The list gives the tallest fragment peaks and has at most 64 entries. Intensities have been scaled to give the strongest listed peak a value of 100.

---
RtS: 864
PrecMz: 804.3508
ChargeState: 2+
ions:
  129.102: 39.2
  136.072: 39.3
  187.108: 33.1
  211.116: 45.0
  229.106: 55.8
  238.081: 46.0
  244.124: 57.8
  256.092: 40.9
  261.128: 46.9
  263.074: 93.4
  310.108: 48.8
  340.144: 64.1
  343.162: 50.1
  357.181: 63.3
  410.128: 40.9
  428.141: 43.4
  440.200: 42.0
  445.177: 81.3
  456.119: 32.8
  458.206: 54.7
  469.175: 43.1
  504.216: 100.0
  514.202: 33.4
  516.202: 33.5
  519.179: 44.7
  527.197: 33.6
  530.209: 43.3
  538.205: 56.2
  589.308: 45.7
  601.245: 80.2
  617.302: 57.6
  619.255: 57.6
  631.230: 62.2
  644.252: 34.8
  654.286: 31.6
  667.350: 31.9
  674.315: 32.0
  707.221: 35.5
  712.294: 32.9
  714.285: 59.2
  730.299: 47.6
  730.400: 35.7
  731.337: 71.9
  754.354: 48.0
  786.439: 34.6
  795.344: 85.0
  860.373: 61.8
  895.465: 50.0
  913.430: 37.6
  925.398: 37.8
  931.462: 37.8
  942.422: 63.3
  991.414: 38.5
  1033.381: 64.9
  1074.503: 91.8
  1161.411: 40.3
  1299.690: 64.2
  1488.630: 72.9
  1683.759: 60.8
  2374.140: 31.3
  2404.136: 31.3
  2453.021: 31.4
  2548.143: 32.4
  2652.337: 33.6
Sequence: LQDM[Oxidation]INEVDADGNGT
ID confidence: 90%
Mods: oxidation on M4 | Monoisotopic mass: 1606.6781 Da | Error: +5.6 ppm | Intensity explained: 35% | Bonds covered: 7 of 14 | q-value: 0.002 | Organism: Homo sapiens | Order not fixed by the main ion series: L1-D3, V8-D9, A10-G14
Identified fragments:
b3-NH3	340.144
internal-NEV	343.162
b3	357.181
y5-H2O	445.177
b4	504.216
y6-H2O	516.202
a5	589.308
b5	617.302
y7-H2O	631.230
b6-CH4SO	667.350
y8-H2O	730.299
b6	731.337
p-H2O^2	795.344
b7	860.373
b8-NH3	942.422
y10	991.414
b9	1074.503
b14	1488.630

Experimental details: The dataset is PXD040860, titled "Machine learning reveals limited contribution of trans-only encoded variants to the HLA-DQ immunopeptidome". Taxon: Homo sapiens. Conditions of this sample: run type: fraction series; strain: IHW09023; material: HLA-homozygous B lymphoblastoid cells; medium: RPMI with 15% fetal bovine serum and sodium pyruvate; extract: HLA-DQ-bound peptides (SPVL3 antibody affinity eluate); fraction: RP-HPLC fraction 20. Note that the peptides were measured with no protease digestion. Mass spectrometer: TripleTOF 5600.